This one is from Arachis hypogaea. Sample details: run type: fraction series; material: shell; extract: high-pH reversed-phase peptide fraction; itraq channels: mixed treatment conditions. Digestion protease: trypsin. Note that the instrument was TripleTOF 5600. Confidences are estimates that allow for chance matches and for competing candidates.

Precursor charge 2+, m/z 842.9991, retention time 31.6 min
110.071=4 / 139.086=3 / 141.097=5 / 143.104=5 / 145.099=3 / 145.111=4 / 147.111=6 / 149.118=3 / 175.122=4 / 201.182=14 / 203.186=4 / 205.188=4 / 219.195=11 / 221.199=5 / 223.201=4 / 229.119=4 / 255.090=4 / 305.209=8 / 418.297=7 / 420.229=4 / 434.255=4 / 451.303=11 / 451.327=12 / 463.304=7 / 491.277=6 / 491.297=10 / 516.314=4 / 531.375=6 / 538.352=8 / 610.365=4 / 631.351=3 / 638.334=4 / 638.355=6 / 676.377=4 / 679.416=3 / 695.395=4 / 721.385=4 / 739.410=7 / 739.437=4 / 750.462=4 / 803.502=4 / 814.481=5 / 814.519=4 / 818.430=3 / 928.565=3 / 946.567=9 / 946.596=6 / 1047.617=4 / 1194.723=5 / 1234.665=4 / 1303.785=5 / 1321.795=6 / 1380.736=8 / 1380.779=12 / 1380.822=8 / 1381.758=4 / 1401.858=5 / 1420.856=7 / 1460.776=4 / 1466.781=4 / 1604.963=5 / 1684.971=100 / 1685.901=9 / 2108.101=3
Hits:
#1 [iTRAQ8plex]-WFTPVAEVK[iTRAQ8plex] [98%]
Modified residues: an iTRAQ 8-plex tag on the N-terminus and an iTRAQ 8-plex tag on K9
Monoisotopic mass: 1683.9810 Da
Precursor mass error: +1.6 ppm
Matched intensity: 40%
Bond coverage: 6 of 8
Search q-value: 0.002
Observed mass: 1683.984 Da
Residues whose order the peaks leave open: P4-V5, E7-V8
Peak annotations:
110.071=4 (?) / 139.086=3 (?) / 141.097=5 (?) / 143.104=5 (?) / 145.099=3 (?) / 145.111=4 (?) / 147.111=6 (?) / 149.118=3 (?) / 175.122=4 (?) / 201.182=14 (?) / 203.186=4 (?) / 205.188=4 (?) / 219.195=11 (?) / 221.199=5 (?) / 223.201=4 (?) / 229.119=4 (?) / 255.090=4 (?) / 305.209=8 (cleaved tag) / 418.297=7 (?) / 420.229=4 (?) / 434.255=4 (?) / 451.303=11 (?) / 451.327=12 (?) / 463.304=7 (a1) / 491.277=6 (?) / 491.297=10 (b1) / 516.314=4 (?) / 531.375=6 (?) / 538.352=8 (?) / 610.365=4 (a2) / 631.351=3 (?) / 638.334=4 (?) / 638.355=6 (b2) / 676.377=4 (?) / 679.416=3 (y3) / 695.395=4 (?) / 721.385=4 (b3-H2O) / 739.410=7 (b3) / 739.437=4 (?) / 750.462=4 (y4) / 803.502=4 (?) / 814.481=5 (?) / 814.519=4 (?) / 818.430=3 (b4-H2O) / 928.565=3 (y6-H2O) / 946.567=9 (?) / 946.596=6 (y6) / 1047.617=4 (y7) / 1194.723=5 (y8) / 1234.665=4 (b8) / 1303.785=5 (?) / 1321.795=6 (?) / 1380.736=8 (?) / 1380.779=12 (?) / 1380.822=8 (?) / 1381.758=4 (?) / 1401.858=5 (?) / 1420.856=7 (?) / 1460.776=4 (?) / 1466.781=4 (?) / 1604.963=5 (?) / 1684.971=100 (prec) / 1685.901=9 (?) / 2108.101=3 (?)